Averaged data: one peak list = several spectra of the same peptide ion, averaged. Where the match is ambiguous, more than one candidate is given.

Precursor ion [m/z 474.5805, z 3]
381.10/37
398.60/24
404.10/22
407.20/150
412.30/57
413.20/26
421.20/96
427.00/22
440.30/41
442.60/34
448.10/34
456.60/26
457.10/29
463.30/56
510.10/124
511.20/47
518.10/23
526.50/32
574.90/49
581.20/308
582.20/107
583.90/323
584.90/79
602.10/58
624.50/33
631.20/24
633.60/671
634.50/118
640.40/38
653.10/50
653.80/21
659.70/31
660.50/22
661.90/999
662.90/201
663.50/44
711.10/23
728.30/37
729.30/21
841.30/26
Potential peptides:
- VGVDKDNLAEFSK: 0.99
Modified residues: none; Formula: C62H100N16O22; Monoisotopic mass: 1420.7198 Da; Cleavages seen: 7 of 12; Residues the ladder does not order: D4-N7, F11-K13
Explained peaks: 381.10 y3; 421.20 b8(2+); 510.10 y4; 511.20 y4 13C; 581.20 y5; 582.20 y5 13C; 583.90 y10(2+); 633.60 y11(2+); 661.90 y12(2+); 728.30 b7; 729.30 b7 13C; 841.30 b8

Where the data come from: Sampled organism(s): Escherichia coli. The data were collected using CID fragmentation. Fragment m/z values are accurate only to about 0.5.